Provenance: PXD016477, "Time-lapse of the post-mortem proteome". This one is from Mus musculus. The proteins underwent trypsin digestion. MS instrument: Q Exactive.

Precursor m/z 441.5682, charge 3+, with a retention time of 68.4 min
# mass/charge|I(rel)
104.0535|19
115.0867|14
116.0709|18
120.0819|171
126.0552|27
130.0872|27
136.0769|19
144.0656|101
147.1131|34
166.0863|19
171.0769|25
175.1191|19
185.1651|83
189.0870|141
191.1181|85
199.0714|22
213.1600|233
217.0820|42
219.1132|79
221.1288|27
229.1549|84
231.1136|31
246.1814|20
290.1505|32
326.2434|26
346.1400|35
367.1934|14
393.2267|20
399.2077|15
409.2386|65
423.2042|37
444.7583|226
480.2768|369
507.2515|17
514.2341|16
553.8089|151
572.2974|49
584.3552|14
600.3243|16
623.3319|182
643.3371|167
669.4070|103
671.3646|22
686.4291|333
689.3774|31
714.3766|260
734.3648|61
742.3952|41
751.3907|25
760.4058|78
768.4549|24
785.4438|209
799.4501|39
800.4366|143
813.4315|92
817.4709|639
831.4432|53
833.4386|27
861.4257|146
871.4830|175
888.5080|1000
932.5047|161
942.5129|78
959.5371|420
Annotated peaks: 104.05: immonium M, 120.08: immonium F, 130.09: y1-17, 147.11: y1, 189.09: a2, 191.12: int. FA-28, 199.07: b2-18, 217.08: b2, 219.11: int. FA, 229.15: y2-17, 246.18: y2, 290.15: int. FAA, 346.14: b3-18, 409.24: y7^2+, 444.76: y8^2+, 480.28: y9^2+, 553.81: y10^2+, 669.41: y6-17, 686.43: y6, 800.44: y7-17, 817.47: y7, 871.48: y8-17, 888.51: y8, 942.51: y9-17, 959.54: y9
Top candidate: DTFAAMGRLNVK
Assignment confidence: 99%
Calculated mass: 1321.6813 Da; Share of listed intensity explained: 65%; Bond coverage: 7 of 11; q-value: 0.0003; Residues the ladder does not order: D1-T2, G7-N10